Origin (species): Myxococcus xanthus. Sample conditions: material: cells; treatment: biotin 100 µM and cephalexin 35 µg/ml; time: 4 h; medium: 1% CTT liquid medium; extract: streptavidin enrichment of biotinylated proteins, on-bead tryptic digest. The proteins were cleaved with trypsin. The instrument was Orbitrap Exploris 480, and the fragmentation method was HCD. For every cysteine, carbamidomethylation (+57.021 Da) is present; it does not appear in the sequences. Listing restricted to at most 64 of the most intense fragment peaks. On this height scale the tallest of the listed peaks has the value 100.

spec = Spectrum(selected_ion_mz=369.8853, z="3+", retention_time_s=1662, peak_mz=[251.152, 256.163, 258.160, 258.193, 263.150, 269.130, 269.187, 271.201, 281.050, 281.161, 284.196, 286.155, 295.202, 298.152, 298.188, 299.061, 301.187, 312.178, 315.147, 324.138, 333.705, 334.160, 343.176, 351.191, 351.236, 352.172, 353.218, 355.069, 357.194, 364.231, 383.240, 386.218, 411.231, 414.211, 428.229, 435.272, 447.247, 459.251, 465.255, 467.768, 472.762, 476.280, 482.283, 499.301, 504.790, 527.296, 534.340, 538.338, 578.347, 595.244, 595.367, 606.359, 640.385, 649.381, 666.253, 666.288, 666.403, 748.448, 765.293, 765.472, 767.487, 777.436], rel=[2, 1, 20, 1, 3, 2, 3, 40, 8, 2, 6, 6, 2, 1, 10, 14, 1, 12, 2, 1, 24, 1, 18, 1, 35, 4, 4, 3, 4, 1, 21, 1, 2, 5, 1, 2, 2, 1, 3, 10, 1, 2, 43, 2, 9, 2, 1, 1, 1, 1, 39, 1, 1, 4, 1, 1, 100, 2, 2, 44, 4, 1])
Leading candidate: VGWVALLHGR (confidence 0.98)
Mods: none
Calculated mass: 1106.6349 Da
Error: -0.7 ppm
Explained intensity: 69%
Backbone bonds with an ion: 6 of 9
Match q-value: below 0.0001
Stretches of unproven order: L7-R10
Ions assigned: 482.283 is y4, 595.367 is y5, 298.188 is y5++, 666.403 is y6, 333.705 is y6++, 765.472 is y7, 383.240 is y7++, 476.280 is y8++, 504.790 is y9++, 343.176 is b3, 351.191 is y3-H2O, 352.172 is y3-NH3, 465.255 is y4-NH3, 649.381 is y6-NH3, 748.448 is y7-NH3, 467.768 is y8-NH3++, 251.152 is LH internal, 258.160 is WV-CO internal, 284.196 is VAL internal, 286.155 is WV internal, 357.194 is WVA internal, 364.231 is LLH internal, 414.211 is GWVA internal, 435.272 is ALLH internal